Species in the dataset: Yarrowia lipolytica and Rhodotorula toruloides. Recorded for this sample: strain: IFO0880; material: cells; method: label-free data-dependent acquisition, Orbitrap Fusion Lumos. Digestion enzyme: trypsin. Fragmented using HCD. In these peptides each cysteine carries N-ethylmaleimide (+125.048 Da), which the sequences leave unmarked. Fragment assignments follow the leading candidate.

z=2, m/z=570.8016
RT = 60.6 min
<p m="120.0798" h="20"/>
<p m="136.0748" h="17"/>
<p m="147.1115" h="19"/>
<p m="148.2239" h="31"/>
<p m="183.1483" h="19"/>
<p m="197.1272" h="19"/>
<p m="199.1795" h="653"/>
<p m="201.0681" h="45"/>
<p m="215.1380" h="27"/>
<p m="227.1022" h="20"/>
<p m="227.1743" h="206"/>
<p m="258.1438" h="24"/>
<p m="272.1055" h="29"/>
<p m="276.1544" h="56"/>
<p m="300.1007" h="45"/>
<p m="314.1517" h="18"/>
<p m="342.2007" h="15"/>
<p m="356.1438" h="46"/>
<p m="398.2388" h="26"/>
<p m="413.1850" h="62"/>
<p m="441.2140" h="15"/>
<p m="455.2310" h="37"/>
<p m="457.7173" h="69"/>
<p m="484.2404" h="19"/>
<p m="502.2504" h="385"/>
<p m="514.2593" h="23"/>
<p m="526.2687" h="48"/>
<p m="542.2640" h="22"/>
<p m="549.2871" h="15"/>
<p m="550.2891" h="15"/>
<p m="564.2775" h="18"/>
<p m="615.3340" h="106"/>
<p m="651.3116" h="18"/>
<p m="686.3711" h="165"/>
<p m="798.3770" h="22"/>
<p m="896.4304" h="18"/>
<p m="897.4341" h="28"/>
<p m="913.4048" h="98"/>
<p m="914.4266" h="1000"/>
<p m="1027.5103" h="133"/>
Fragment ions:
* 147.11 = y(1) +K
* 276.15 = y(2) +E
* 502.25 = y(4) +PE
* 615.33 = y(5) +L
* 686.37 = y(6) +A
* 914.43 = y(7) +C
* 457.72 = y(7)^2+
* 1027.51 = y(8) +I
* 514.26 = y(8)^2+
* 227.17 = b(2) +II
* 455.23 = b(3) +C
* 526.27 = b(4) +A
* 258.14 = y(2)-H2O
* 484.24 = y(4)-H2O
* 199.18 = a(2)
* 227.10 = int PE
* 272.11 = int CA-CO
* 300.10 = int CA
* 356.14 = int PEE
* 413.19 = int ICA
Matches:
#1 IICALPEEK (99%)
Modifications: only the fixed ones; Elemental formula: C51H85N11O16S; Calculated monoisotopic mass: 1139.5896 Da; Backbone bonds with an ion: 7 of 8; Observed mass: 1139.589 Da